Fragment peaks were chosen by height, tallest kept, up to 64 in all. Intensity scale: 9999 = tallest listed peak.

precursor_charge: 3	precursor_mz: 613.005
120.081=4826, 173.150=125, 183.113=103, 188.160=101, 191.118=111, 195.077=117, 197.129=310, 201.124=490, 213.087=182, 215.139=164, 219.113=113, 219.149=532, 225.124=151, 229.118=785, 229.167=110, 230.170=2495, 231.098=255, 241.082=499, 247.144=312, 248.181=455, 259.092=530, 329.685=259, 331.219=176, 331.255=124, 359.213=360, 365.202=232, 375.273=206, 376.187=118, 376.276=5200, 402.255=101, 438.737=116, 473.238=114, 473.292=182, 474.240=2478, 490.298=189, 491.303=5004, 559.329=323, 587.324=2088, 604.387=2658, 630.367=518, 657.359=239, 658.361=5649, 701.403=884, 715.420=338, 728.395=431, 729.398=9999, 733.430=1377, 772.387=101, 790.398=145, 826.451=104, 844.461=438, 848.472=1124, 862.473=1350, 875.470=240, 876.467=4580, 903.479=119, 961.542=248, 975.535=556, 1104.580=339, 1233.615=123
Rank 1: [+229.1629]-EDLAAFVEELDK[+229.1629] [0.99]
Elemental formula: C77[13C]8H135N15[15N]2O27; Cleavages seen: 11 of 11; Source protein: DNA topoisomerase 2-beta (TOP2B, Q02880); Location: 1187-1198
Peak assignments: 120.081 -> immonium F, 191.118 -> internal-AF-CO, 201.124 -> internal-DL-CO, 219.113 -> internal-AF, 219.149 -> internal-FV-CO, 229.118 -> internal-DL, 230.170 -> whole tag, 231.098 -> internal-EE-CO, 241.082 -> internal-EE-H2O, 247.144 -> internal-FV, 259.092 -> internal-EE, 331.219 -> a1, 359.213 -> b1, 376.187 -> internal-FVE, 376.276 -> y1, 473.292 -> y2-H2O, 474.240 -> b2, 491.303 -> y2, 559.329 -> a3, 587.324 -> b3, 604.387 -> y3, 630.367 -> a4, 658.361 -> b4, 701.403 -> a5, 715.420 -> y4-H2O, 729.398 -> b5, 733.430 -> y4, 844.461 -> y5-H2O, 848.472 -> a6, 862.473 -> y5, 876.467 -> b6, 961.542 -> y6, 975.535 -> b7, 1104.580 -> b8, 1233.615 -> b9

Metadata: Species of origin: Homo sapiens. Recorded for this sample: material: lung tissue; clinical group: never-smoker lung adenocarcinoma without EGFR or ALK alteration; extract: tryptic peptides, high-pH reversed-phase fraction, global proteome; fraction: 1. Digest: trypsin. The fragmentation method was HCD, and the measurements were made on Q Exactive.